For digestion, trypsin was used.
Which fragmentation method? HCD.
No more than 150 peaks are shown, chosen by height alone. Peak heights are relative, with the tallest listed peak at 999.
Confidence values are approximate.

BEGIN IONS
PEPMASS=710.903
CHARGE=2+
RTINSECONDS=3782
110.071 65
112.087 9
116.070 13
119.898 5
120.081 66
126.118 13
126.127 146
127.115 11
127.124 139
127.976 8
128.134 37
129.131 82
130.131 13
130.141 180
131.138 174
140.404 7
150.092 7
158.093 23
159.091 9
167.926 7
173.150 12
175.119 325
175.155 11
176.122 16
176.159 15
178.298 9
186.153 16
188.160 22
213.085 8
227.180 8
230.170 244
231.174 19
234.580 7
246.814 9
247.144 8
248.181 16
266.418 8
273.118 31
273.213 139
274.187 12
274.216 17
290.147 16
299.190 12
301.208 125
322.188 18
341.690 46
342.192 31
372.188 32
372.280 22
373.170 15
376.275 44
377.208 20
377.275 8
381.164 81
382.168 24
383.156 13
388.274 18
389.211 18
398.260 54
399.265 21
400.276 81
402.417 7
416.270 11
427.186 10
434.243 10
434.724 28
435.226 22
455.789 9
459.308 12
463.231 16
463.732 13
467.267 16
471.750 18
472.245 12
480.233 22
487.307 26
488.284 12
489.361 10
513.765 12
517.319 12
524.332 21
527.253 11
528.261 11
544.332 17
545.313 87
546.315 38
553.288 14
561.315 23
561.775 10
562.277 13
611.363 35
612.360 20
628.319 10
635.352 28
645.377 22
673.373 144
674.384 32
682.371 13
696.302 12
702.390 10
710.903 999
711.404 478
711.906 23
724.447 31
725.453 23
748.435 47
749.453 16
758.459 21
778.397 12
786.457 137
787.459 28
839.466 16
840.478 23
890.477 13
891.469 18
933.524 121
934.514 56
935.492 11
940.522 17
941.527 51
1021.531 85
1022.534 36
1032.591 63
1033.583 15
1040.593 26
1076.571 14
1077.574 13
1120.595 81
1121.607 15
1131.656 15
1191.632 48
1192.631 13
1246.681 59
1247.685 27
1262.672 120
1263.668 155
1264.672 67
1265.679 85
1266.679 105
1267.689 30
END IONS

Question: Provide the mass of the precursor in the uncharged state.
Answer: 1419.791 Da, where the mass equals 2 times (m/z − 1.00728).

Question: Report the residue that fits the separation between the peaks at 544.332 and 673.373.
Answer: The separation is 129.041, consistent with glutamate (E) at residue mass 129.043.

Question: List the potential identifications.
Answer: (tmt)-AVSGEIFVVDR (firm)

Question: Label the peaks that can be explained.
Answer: 112.087 [imm R-NH3] | 120.081 [imm F] | 126.118 [tag reporter] | 126.127 [tag reporter] | 127.124 [tag reporter] | 128.134 [tag reporter] | 129.131 [tag reporter] | 130.131 [tag reporter] | 130.141 [tag reporter] | 131.138 [tag reporter] | 158.093 [y1-NH3] | 175.119 [y1] | 176.122 [y1 isotope] | 230.170 [tag ion] | 231.174 [tag ion isotope] | 247.144 [int FV] | 273.118 [y2-NH3] | 273.213 [a1] | 274.216 [a1 isotope] | 290.147 [y2] | 301.208 [b1] | 372.188 [y3-NH3] | 372.280 [a2] | 373.170 [int VSGE] | 389.211 [y3] | 400.276 [b2] | 459.308 [a3] | 487.307 [b3] | 488.284 [y4] | 544.332 [b4] | 635.352 [y5] | 645.377 [a5] | 673.373 [b5] | 702.390 [prec-NH3^2] | 710.903 [prec^2] | 711.404 [prec^2 isotope] | 711.906 [prec^2 2nd isotope] | 748.435 [y6] | 758.459 [a6] | 786.457 [b6] | 787.459 [b6 isotope] | 933.524 [b7] | 1021.531 [y9] | 1022.534 [y9 isotope] | 1032.591 [b8] | 1120.595 [y10] | 1121.607 [y10 isotope] | 1131.656 [b9] | 1246.681 [b10] | 1247.685 [b10 isotope]

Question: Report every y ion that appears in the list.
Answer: y1, y2, y3, y4, y5, y6, y9 and y10.

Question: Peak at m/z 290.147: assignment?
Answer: m/z 290.147 is identified as y2, representing the last 2 residues (DR), charge 1+.

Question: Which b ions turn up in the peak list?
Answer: b1, b2, b3, b4, b5, b6, b7, b8, b9 and b10.

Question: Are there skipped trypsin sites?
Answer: No, none.